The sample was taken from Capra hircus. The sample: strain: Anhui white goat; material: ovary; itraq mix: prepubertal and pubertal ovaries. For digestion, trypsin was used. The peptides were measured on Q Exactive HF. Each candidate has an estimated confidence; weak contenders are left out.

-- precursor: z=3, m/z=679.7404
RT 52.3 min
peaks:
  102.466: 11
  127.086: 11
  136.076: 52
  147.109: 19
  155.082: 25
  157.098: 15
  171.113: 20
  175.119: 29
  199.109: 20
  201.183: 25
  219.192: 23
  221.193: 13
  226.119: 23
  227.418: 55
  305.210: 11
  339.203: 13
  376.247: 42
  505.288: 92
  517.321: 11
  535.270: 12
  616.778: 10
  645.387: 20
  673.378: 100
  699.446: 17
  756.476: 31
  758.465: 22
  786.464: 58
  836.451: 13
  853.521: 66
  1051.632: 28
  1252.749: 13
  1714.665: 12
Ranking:
1. (+304.21)-AEPAILSPTPGALVQLR [confident, 99%]
Modifications: an iTRAQ 8-plex tag on the N-terminus | Elemental formula: C85[13C]7H157N24[15N]O26 | Calculated monoisotopic mass: 2036.1937 Da | Matched intensity: 65% | Specificity: one end was not made by the enzyme
Fragment annotation:
127.086 int PG-CO
155.082 int PG
175.119 y1
226.119 int PGA
305.210 intact tag
339.203 int PGAL
376.247 b1
505.288 b2
645.387 a4
673.378 b4
699.446 y6
756.476 y7
758.465 a5
786.464 b5
853.521 y8
1051.632 y10